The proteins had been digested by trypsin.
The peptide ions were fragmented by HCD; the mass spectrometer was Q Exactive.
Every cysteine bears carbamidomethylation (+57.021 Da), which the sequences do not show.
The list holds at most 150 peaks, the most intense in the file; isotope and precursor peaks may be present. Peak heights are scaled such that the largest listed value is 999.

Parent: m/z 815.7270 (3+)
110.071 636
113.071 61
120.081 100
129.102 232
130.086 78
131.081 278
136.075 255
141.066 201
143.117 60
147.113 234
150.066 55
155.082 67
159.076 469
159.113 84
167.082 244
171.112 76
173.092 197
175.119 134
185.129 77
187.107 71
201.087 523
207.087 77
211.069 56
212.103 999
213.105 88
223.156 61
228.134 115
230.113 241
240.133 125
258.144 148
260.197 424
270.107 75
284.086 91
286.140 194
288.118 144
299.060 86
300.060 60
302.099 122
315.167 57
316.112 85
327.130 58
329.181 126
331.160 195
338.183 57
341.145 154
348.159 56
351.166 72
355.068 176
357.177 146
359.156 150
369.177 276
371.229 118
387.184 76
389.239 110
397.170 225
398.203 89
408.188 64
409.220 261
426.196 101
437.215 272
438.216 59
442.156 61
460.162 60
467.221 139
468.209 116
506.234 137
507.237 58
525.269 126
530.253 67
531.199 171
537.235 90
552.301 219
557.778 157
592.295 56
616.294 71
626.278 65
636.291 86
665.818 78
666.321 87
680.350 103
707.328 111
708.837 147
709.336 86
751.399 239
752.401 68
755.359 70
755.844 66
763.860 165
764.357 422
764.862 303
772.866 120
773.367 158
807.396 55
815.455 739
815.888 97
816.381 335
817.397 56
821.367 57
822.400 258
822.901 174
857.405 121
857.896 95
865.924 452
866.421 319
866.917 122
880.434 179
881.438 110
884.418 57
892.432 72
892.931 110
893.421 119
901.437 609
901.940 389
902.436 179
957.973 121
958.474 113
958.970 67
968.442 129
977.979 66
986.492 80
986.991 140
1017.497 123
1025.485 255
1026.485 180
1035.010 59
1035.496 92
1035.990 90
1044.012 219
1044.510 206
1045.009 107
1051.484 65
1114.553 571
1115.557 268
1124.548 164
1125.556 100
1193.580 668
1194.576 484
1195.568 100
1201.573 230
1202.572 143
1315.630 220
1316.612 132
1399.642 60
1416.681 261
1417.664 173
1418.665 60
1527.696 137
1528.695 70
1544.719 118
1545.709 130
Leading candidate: ASAENGIASVQTNSPHEAQYEIK selected as M+1 (speculative, 35%); alternatively ASAEN[Deamidated]GIASVQTNSPHEAQYEIK (speculative, 25%); alternatively ASAEN[Deamidated]GIASVQTNSPHEAQYELK (speculative, 25%)
Observed mass: 2444.159 Da (M+1 peak)
Peak labels for the leading candidate: imm(H) at 110.07 | y1-H2O at 129.10 | y1-NH3 at 130.09 | a2 at 131.08 | imm(Y) at 136.08 | b2-H2O at 141.07 | internal-GI-CO at 143.12 | y1 at 147.11 | b2 at 159.08 | internal-SV-CO at 159.11 | internal-GI at 171.11 | internal-AE-CO at 173.09 | internal-IA at 185.13 | internal-SV at 187.11 | internal-AE at 201.09 | b3-H2O at 212.10 | b3-H2O 13C at 213.11 | internal-VQ at 228.13 | b3 at 230.11 | internal-ASV-H2O at 240.13 | internal-ASV at 258.14 | y2 at 260.20 | internal-SAE-H2O at 270.11 | internal-SAE at 288.12 | internal-SVQ at 315.17 | internal-VQT at 329.18 | a4 at 331.16 | b4-H2O at 341.15 | b4 at 359.16 | y3-H2O at 371.23 | y3 at 389.24 | y4 at 552.30 | y9²⁺ at 557.78 | y10-H2O²⁺ at 592.30 | b7-NH3 at 626.28 | y5 at 680.35 | y12²⁺ at 708.84 | y12²⁺ 13C at 709.34 | y6 at 751.40 | y6 13C at 752.40 | y13-H2O²⁺ at 763.86 | y13-NH3²⁺ at 764.36 | y13-NH3²⁺ 13C at 764.86 | y13²⁺ at 772.87 | y13²⁺ 13C at 773.37 | y14²⁺ at 822.40 | y14²⁺ 13C at 822.90 | y15-NH3²⁺ at 857.41 | y15²⁺ at 865.92 | y15²⁺ 13C at 866.42 | y15²⁺ 13C2 at 866.92 | y7 at 880.43 | y7 13C at 881.44 | y16-H2O²⁺ at 892.43 | y16-NH3²⁺ at 892.93 | y16²⁺ at 901.44 | y16²⁺ 13C at 901.94 | y16²⁺ 13C2 at 902.44 | y17²⁺ at 957.97 | y17²⁺ 13C at 958.47 | y17²⁺ 13C2 at 958.97 | y18-NH3²⁺ at 977.98 | y18²⁺ at 986.49 | y18²⁺ 13C at 986.99 | y8 at 1017.50 | y19-NH3²⁺ at 1035.01 | y9 at 1114.55 | y9 13C at 1115.56 | y10 at 1201.57 | y10 13C at 1202.57 | y11 at 1315.63 | y12-NH3 at 1399.64 | y12 at 1416.68 | y13-NH3 at 1527.70 | y13-NH3 13C at 1528.70 | y13 at 1544.72